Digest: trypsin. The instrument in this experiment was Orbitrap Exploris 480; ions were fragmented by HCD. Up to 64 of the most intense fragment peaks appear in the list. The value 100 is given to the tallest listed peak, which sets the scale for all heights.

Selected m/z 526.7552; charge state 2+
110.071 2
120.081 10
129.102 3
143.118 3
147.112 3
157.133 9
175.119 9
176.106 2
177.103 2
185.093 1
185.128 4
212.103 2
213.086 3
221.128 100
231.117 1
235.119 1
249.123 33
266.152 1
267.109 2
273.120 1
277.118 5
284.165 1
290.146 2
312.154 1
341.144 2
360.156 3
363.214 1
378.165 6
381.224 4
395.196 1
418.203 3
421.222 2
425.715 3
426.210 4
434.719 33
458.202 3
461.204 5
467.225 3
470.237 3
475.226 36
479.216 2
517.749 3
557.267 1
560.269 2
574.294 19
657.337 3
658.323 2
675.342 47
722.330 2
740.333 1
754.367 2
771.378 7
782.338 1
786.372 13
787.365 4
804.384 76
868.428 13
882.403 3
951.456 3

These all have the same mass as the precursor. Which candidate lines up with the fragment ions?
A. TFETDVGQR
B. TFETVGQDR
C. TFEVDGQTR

Chosen: B (TFETVGQDR).

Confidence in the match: 0.99
Identified fragments:
* 120.081 = Imm-F
* 175.119 = y1
* 221.128 = a2
* 249.123 = b2
* 273.120 = y2-17
* 277.118 = internal FE
* 290.146 = y2
* 360.156 = b3-18
* 378.165 = b3
* 418.203 = y3
* 458.202 = y4-17
* 461.204 = b4-18
* 467.225 = y8-18^2+
* 475.226 = y4
* 479.216 = b4
* 517.749 = precursor-18^2+
* 557.267 = y5-17
* 560.269 = b5-18
* 574.294 = y5
* 657.337 = y6-18
* 675.342 = y6
* 786.372 = y7-18
* 787.365 = y7-17
* 804.384 = y7
* 951.456 = y8